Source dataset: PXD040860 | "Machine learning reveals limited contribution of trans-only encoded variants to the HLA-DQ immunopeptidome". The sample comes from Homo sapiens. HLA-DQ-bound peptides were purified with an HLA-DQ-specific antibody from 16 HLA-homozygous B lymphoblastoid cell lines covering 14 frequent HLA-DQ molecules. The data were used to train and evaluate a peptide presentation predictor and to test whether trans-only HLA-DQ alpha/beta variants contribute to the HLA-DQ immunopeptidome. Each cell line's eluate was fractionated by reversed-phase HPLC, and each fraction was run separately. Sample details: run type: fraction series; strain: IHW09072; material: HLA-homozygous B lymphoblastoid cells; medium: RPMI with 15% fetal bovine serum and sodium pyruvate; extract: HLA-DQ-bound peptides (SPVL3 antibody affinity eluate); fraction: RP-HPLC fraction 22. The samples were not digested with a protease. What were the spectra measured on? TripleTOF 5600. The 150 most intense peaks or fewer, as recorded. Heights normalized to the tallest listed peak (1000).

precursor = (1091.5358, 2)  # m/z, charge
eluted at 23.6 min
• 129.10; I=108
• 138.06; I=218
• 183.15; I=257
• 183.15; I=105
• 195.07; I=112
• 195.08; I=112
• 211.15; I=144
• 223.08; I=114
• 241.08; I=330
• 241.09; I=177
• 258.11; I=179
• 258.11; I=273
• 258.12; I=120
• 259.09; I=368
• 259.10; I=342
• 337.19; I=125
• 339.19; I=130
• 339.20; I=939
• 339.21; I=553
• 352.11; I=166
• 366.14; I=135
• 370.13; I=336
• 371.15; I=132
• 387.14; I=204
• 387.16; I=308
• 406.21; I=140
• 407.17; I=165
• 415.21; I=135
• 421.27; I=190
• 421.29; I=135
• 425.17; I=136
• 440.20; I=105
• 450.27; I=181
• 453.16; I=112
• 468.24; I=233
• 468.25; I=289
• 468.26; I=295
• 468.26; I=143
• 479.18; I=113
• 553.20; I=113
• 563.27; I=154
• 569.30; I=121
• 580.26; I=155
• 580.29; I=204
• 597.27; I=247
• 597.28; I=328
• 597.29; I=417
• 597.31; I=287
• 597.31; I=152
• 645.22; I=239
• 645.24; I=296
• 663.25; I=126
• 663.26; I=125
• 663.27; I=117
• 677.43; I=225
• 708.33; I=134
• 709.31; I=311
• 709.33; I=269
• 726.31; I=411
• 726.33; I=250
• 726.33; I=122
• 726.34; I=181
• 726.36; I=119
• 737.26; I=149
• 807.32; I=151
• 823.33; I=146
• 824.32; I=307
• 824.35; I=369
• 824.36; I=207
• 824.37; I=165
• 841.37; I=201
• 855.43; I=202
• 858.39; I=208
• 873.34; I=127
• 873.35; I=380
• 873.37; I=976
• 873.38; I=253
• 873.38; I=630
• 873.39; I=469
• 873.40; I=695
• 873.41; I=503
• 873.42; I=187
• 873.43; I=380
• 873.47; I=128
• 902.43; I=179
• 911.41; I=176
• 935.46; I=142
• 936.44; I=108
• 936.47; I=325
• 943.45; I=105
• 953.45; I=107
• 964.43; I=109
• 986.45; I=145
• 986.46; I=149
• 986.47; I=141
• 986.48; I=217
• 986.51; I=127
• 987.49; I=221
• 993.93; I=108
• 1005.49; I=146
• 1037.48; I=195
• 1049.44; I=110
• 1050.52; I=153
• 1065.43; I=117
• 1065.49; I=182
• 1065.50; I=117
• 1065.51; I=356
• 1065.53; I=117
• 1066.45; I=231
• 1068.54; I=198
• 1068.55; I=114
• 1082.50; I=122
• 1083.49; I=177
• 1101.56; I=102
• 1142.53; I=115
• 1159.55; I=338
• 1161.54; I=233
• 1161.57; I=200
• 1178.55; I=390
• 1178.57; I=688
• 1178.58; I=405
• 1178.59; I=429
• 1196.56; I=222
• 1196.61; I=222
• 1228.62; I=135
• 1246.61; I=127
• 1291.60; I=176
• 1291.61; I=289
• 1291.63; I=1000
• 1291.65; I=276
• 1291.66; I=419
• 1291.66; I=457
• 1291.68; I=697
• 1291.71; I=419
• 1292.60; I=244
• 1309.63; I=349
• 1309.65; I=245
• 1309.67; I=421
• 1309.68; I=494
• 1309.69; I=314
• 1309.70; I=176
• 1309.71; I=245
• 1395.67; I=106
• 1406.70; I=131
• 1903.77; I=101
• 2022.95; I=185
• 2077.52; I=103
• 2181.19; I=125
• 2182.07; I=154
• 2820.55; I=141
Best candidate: QPKNEEDIEIIPIQEEEE
Match confidence: fairly confident
Theoretical neutral mass: 2181.0325 Da; Precursor error: +11.2 ppm; Backbone bonds with an ion: 9 of 17; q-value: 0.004; Protein's organism: Homo sapiens; Neutral mass: 2181.057 Da
Peak labels: [(663.25, "y(5)"), (873.38, "y(7)"), (986.46, "y(8)"), (468.26, "b(4)"), (597.29, "b(5)"), (726.34, "b(6)"), (841.37, "b(7)"), (1083.49, "b(9)"), (1196.56, "b(10)"), (1309.67, "b(11)"), (1406.70, "b(12)"), (259.09, "y(2)-H2O"), (645.24, "y(5)-H2O"), (337.19, "b(3)-NH3"), (708.33, "b(6)-H2O"), (709.31, "b(6)-NH3"), (824.35, "b(7)-NH3"), (936.44, "b(8)-H2O"), (1065.49, "b(9)-H2O"), (1066.45, "b(9)-NH3"), (1178.57, "b(10)-H2O"), (1291.65, "b(11)-H2O"), (569.30, "a(5)"), (1082.50, "parent-H2O^2")]